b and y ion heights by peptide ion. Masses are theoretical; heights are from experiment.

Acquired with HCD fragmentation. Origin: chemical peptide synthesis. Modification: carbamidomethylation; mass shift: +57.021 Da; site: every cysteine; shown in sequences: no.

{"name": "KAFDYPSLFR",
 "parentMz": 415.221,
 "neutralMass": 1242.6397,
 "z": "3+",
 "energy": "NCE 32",
 "MZ": [175.119, 200.139, 310.182, 322.187, 347.208, 435.271, 462.235, 522.303, 619.356, 625.298],
 "intensity": [26, 6, 14, 25, 15, 33, 49, 100, 55, 26],
 "ann": ["y1", "b2", "y5 2+", "y2", "b3", "y3", "b4", "y4", "y5", "b5"]}

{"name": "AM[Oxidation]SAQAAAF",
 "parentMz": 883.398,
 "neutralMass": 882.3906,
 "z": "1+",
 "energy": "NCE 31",
 "MZ": [219.080, 306.112, 377.149, 505.208, 507.256, 576.245, 647.282, 718.319],
 "intensity": [90, 97, 59, 66, 18, 100, 92, 32],
 "ann": ["b2", "b3", "b4", "b5", "y5", "b6", "b7", "b8"]}

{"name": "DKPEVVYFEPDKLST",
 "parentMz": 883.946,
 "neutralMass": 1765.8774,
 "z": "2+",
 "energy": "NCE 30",
 "MZ": [120.066, 207.098, 244.129, 320.182, 341.182, 448.277, 470.225, 554.271, 563.304, 569.293, 660.356, 668.361, 724.359, 762.385, 780.901, 789.399, 824.417, 826.432, 831.425, 936.467, 978.493, 1099.531, 1107.536, 1198.599, 1204.589, 1297.667, 1319.615, 1426.710, 1447.710, 1523.763],
 "intensity": [3, 13, 52, 4, 96, 21, 19, 3, 5, 29, 100, 36, 4, 35, 24, 23, 16, 9, 22, 31, 17, 54, 38, 36, 10, 16, 10, 8, 8, 47],
 "ann": ["y1", "y2", "b2", "y3", "b3", "y4", "b4", "b9 2+", "y5", "b5", "y6", "b6", "b12 2+", "y13 2+", "b13 2+", "y7", "b14 2+", "y14 2+", "b7", "y8", "b8", "y9", "b9", "y10", "b10", "y11", "b11", "y12", "b12", "y13"]}

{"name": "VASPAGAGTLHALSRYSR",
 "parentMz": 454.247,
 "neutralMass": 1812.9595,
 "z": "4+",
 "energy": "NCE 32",
 "MZ": [171.113, 175.119, 258.145, 330.514, 368.209, 391.219, 420.898, 426.235, 426.738, 444.577, 463.585, 463.925, 487.264, 495.267, 518.279, 519.615, 547.290, 548.625, 551.809, 602.333, 630.844, 666.363, 694.873, 695.383, 730.392, 778.918],
 "intensity": [36, 9, 7, 11, 2, 5, 8, 2, 14, 5, 25, 14, 15, 27, 1, 39, 1, 2, 13, 7, 54, 23, 95, 74, 100, 9],
 "ann": ["b2", "y1", "b3", "y8 3+", "y9 3+", "y6 2+", "y11 3+", "b5", "y7 2+", "y12 3+", "y13 3+", "b15 3+", "y14 3+", "y8 2+", "b16 3+", "y15 3+", "b17 3+", "y16 3+", "y9 2+", "y10 2+", "y11 2+", "y12 2+", "y13 2+", "b15 2+", "y14 2+", "y15 2+"]}